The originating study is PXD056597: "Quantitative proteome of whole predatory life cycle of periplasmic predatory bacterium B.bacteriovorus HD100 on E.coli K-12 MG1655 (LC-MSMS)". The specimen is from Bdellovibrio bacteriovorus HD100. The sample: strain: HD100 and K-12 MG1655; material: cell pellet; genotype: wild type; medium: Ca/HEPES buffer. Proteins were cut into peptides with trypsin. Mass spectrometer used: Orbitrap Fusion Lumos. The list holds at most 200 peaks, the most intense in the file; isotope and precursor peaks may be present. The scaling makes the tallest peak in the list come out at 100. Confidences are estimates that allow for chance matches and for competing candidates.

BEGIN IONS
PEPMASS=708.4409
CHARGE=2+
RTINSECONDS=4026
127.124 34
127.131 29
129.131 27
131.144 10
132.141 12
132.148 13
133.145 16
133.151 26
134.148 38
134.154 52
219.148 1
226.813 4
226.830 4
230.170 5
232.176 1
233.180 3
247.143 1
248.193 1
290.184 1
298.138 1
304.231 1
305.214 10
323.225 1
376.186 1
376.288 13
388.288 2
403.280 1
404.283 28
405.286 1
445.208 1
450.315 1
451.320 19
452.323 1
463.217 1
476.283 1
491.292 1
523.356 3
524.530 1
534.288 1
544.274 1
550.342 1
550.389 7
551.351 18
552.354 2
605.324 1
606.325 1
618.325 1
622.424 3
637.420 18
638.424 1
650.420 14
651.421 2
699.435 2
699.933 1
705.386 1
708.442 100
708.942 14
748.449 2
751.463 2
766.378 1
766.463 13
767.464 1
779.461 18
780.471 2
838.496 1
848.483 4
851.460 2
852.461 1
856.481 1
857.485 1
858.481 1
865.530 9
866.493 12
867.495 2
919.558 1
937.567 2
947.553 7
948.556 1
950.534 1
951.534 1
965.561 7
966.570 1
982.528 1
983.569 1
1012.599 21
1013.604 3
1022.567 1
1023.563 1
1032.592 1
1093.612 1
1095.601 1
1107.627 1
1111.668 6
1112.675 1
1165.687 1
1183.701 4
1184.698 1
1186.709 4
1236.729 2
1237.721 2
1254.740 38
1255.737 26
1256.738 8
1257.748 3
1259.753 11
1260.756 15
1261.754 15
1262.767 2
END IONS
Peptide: (tmtpro)-VFVESVK(tmtpro), near certain, 99%
PTMs: a TMTpro tag on the N-terminus and a TMTpro tag on K7 | Formula: C54[13C]14H112N10[15N]4O17 | Monoisotopic mass: 1414.8681 Da | Precursor error: -0.6 ppm | Bonds covered: 6 of 6 | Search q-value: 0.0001 | Source protein: 3-hydroxybutyryl-CoA dehydrogenase (Bd1850, Q6MM00) | Precursor neutral mass: 1414.867 Da
Interpreted peaks: tag reporter = 127.124, tag reporter = 127.131, tag reporter = 129.131, tag reporter = 131.144, tag reporter = 132.141, tag reporter = 132.148, tag reporter = 133.145, tag reporter = 133.151, tag reporter = 134.148, tag reporter = 134.154, internal-FV-CO = 219.148, internal-FV = 247.143, cleaved tag = 305.214, internal-FVE = 376.186, a(1) = 376.288, b(1) = 404.283, b(1) iso1 = 405.286, y(1) = 451.320, y(1) iso1 = 452.323, internal-FVES = 463.217, a(2) = 523.356, y(2) = 550.389, b(2) = 551.351, b(2) iso1 = 552.354, a(3) = 622.424, y(3) = 637.420, y(3) iso1 = 638.424, b(3) = 650.420, b(3) iso1 = 651.421, precursor-H2O++ = 699.435, precursor-H2O++ iso1 = 699.933, precursor++ = 708.442, precursor++ iso1 = 708.942, y(4)-H2O = 748.449, a(4) = 751.463, y(4) = 766.463, y(4) iso1 = 767.464, b(4) = 779.461, b(4) iso1 = 780.471, a(5) = 838.496, b(5)-H2O = 848.483, y(5) = 865.530, b(5) = 866.493, b(5) iso1 = 867.495, a(6) = 937.567, b(6)-H2O = 947.553, b(6)-H2O iso1 = 948.556, b(6) = 965.561, b(6) iso1 = 966.570, y(6) = 1012.599, y(6) iso1 = 1013.604